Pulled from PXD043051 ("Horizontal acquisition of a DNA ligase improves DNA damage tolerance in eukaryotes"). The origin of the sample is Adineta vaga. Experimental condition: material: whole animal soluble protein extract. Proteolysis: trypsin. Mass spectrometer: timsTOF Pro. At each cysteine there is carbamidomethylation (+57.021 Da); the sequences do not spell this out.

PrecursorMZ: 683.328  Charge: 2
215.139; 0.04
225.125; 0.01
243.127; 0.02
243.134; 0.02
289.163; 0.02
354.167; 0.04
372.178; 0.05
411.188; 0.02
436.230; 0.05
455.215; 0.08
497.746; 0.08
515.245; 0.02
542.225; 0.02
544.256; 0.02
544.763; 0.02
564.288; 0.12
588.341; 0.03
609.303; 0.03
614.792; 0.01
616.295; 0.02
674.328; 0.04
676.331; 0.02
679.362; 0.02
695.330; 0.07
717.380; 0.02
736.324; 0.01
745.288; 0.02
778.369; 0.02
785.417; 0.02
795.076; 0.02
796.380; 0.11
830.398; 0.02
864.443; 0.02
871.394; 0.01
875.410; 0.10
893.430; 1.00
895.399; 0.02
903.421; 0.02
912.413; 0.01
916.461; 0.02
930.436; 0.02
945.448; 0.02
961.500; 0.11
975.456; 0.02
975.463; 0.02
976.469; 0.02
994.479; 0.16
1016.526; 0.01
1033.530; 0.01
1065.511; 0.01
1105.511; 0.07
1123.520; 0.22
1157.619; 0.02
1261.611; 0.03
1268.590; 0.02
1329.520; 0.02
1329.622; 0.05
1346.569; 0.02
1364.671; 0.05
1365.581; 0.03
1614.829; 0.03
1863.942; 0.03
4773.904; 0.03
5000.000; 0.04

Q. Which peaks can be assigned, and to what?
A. 289.16 -> y3 | 436.23 -> y4 | 564.29 -> y5 | 695.33 -> y6 | 796.38 -> y7 | 893.43 -> y8 | 994.48 -> y9 | 497.75 -> y9++ | 1123.52 -> y10 | 243.13 -> b2 | 372.18 -> b3 | 930.44 -> b8 | 778.37 -> y7-H2O | 875.41 -> y8-H2O | 976.47 -> y9-H2O | 1105.51 -> y10-H2O | 225.13 -> b2-H2O | 354.17 -> b3-H2O | 455.22 -> b4-H2O | 912.41 -> b8-H2O | 215.14 -> a2 | 674.33 -> precursor-H2O++

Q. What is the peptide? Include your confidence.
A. EIETPTMQFGGR, high, 99%

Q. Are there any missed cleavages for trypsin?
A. No, none.